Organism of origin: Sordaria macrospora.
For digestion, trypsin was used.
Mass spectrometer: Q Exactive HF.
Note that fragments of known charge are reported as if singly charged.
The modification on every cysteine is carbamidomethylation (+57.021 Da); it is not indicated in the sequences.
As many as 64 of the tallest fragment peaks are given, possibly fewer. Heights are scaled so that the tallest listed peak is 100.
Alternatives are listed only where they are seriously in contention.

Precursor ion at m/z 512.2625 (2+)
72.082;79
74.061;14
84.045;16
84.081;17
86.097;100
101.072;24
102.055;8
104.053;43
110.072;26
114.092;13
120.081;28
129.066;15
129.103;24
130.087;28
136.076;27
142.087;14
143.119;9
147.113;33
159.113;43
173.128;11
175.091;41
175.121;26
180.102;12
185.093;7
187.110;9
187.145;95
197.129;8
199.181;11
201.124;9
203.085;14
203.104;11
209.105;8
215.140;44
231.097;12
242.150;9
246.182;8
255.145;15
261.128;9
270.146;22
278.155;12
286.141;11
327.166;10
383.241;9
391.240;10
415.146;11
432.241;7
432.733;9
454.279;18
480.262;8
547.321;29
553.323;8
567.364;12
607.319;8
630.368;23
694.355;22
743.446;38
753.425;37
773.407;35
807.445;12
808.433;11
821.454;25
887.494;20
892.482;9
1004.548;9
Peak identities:
immonium T 74.06
immonium E-H2O 84.05
immonium K-NH3 84.08
immonium L/I 86.10
immonium E 102.06
immonium M 104.05
y1-H2O+ 129.10
y1-NH3+ 130.09
y1+ 147.11
a2+ 175.09
b2+ 203.09
y2-NH3+ 261.13
y2+ 278.16
y3+ 391.24
y7+ 821.45
y8+ 892.48
Assignment: MATESILMK
How sure: 80%